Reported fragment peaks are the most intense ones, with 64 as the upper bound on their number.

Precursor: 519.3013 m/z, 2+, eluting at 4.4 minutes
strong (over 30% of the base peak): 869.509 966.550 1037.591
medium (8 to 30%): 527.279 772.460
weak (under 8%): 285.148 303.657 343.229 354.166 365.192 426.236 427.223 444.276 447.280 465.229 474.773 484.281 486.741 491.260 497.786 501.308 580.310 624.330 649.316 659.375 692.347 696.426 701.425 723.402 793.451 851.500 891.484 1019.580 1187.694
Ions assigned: y8 (869.509), y9 (966.550), precursor (1037.591), y7 (772.460), int. PAEKT (527.279), y6 (701.425), y3 (343.229), y9-H2O++ (474.773), y8-H2O (851.500), y4 (444.276), int. PPAEKT (624.330), b9 (891.484)
Assignment: APPAEKTPVK (confidence 0.99)
Calculated monoisotopic mass: 1036.5917 Da; Error: -3.5 ppm; Intensity explained: 86%; Specificity: one end was not made by the enzyme

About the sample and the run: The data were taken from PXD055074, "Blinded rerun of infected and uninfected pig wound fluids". The biological material was derived from Sus scrofa domesticus. The proteins had been digested by trypsin. Note that the instrument was timsTOF HT.